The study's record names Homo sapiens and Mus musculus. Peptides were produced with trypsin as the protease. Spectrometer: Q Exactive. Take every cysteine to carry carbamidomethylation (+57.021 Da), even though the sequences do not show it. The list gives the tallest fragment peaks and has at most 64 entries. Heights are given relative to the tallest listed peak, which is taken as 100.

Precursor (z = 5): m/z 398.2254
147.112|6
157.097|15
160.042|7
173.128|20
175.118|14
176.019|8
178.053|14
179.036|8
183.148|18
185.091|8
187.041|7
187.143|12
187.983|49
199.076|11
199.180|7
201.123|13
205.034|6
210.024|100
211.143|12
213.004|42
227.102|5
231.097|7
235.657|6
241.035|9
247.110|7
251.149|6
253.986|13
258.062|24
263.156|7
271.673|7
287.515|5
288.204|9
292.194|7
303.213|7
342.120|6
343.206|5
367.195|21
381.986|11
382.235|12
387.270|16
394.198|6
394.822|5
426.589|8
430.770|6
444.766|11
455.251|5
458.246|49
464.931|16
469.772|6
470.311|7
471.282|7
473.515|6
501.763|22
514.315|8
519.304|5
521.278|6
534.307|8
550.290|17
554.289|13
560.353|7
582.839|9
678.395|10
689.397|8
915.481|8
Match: PLAKDLLHPSPEEEKRK
Confidence in the match: firm, 99%
Competing matches: n/a
Theoretical neutral mass: 1986.0898 Da; Precursor mass error: +0.4 ppm; Bonds covered: 9 of 16; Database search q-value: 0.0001; Measured neutral mass: 1986.091 Da
Annotation:
y1: 147.112
a2: 183.148
b2: 211.143
b5^2: 263.156
y4-H2O^2: 271.673
y2: 303.213
y9^3: 367.195
precursor-NH3^5: 394.822
b8^2: 444.766
y7^2: 458.246
y8^2: 501.763
y9^2: 550.290
y4: 560.353
y5: 689.397
y7: 915.481